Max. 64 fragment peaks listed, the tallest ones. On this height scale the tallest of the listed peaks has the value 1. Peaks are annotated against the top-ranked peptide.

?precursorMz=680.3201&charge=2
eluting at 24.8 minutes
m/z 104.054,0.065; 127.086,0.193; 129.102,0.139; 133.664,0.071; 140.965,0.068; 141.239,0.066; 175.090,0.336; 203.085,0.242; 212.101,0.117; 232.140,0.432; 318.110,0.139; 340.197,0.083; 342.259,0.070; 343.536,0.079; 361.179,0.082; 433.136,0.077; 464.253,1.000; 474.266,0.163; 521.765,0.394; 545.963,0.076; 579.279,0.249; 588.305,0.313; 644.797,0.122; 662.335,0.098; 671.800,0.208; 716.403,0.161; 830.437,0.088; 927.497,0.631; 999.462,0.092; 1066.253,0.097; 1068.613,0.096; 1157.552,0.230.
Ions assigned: 464.25 -> y(8)++, 927.50 -> y(8), 232.14 -> y(2), 521.77 -> y(9)++, 175.09 -> a(2), 588.31 -> y(5), 579.28 -> y(10)++, 203.09 -> b(2), 1157.55 -> y(10), 671.80 -> p-NH3++, 474.27 -> y(4), 716.40 -> y(6), 318.11 -> b(3), 644.80 -> y(11)++, 212.10 -> internal-PN, 999.46 -> b(9), 830.44 -> y(7), 340.20 -> internal-PNK, 361.18 -> y(3), 433.14 -> b(4), 104.05 -> M immonium
Ranked matches:
* AMDDPNKNIEGR [secure]
Elemental formula: C54H90N18O21S
Matched intensity: 83%
Protein match: RRM domain-containing protein (AXG93_673s1040, A0A176WIH5)
Protein's organism: Marchantia polymorpha
Order not fixed by the main ion series: G11-R12

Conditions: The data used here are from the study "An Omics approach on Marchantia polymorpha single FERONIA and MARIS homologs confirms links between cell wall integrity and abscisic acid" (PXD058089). Sample organism: Marchantia polymorpha. Experimental condition: run type: fraction series; material: thallus with rhizoids; pooled conditions: Tak-1, Tak-2, Mpfer-1, Mpmri-1; extract: strong cation exchange fractionation; fraction: SCX fraction 5. The peptides result from digestion with trypsin. Fragmentation: HCD; instrument: Q Exactive Plus.